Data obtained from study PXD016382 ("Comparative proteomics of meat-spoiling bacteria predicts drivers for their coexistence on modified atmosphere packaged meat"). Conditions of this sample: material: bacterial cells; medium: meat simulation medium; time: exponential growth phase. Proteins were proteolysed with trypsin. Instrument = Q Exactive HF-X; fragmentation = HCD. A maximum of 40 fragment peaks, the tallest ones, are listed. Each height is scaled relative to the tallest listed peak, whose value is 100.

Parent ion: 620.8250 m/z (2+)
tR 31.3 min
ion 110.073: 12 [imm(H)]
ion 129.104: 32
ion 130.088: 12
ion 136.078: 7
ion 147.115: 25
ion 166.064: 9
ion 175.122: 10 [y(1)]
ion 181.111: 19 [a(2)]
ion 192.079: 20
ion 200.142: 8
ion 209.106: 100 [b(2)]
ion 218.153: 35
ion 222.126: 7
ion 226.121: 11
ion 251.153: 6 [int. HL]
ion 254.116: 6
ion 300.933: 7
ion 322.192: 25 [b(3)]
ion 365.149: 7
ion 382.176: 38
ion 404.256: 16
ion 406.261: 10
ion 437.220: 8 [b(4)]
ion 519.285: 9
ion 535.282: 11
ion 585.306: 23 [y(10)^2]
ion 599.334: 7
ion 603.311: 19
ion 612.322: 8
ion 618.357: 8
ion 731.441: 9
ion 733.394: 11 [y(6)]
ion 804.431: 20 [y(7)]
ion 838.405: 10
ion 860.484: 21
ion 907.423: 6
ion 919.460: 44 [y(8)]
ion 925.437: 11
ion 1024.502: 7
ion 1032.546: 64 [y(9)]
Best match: AHLDATTNLER (firm, 99%)
PTMs: none | Chemical formula: C51H85N17O19 | Monoisotopic mass: 1239.6208 Da | Specificity: one end was not made by the enzyme | Residues whose order the peaks leave open: T6-E10